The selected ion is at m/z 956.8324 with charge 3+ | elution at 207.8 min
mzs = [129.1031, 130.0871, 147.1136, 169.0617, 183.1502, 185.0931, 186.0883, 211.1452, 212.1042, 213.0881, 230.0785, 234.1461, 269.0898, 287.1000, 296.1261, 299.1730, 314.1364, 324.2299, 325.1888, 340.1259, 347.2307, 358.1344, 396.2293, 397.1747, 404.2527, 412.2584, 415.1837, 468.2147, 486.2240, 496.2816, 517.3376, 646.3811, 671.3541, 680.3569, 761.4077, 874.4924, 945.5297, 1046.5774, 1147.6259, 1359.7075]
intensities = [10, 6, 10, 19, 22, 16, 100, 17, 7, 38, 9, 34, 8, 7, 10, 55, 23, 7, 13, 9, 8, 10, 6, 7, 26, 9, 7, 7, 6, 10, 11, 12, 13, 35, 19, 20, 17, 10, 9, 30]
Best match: GQILTMANPIIGN[Deamidated]GGAPDTTALDELGLSK
How sure: 85%
Close rivals: GQILTMAN[Deamidated]PIIGNGGAPDTTALDELGLSK (prob. 15%)
PTMs: deamidation on N13; Formula: C123H206N32O44S; Mass error: +5.8 ppm; From protein: Carbamoyl-phosphate synthase [ammonia], mitochondrial (CPS1, P31327); Location: 91-119; Species: Homo sapiens; Precursor neutral mass: 2867.475 Da; Order not shown by the fragments: G1-Q2, T5-A16, P17-D18
Peak annotations (top candidate): b2+ 186.0883, b3+ 299.1730, internal PD 213.0881, y13++ 680.3569, y2+ 234.1461, y13+ 1359.7075, y4+ 404.2527, internal PDT 314.1364, internal PI-CO 183.1502, y8+ 874.4924, b2-NH3+ 169.0617, y7+ 761.4077, internal PI 211.1452, y9+ 945.5297, internal PD-CO 185.0931, internal NPI 325.1888, y13-H2O++ 671.3541, y6+ 646.3811, y5+ 517.3376, internal PDT-H2O 296.1261, y1+ 147.1136, y1-H2O+ 129.1031, b5-NH3+ 496.2816, y10+ 1046.5774, y11+ 1147.6259, b4+ 412.2584, internal GN[Deamidated]G 230.0785, y3+ 347.2307, internal PII 324.2299, internal GN[Deamidated]GG 287.1000, internal PDTT 415.1837, internal NP 212.1042, internal PDTTA 486.2240, y1-NH3+ 130.0871, internal ANPI 396.2293

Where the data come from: Sample species: Homo sapiens. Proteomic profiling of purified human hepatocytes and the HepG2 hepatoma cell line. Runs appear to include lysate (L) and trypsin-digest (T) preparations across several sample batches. The sample: method: Q Exactive, LC-MS/MS. The proteins underwent trypsin digestion. The fragments were produced by HCD.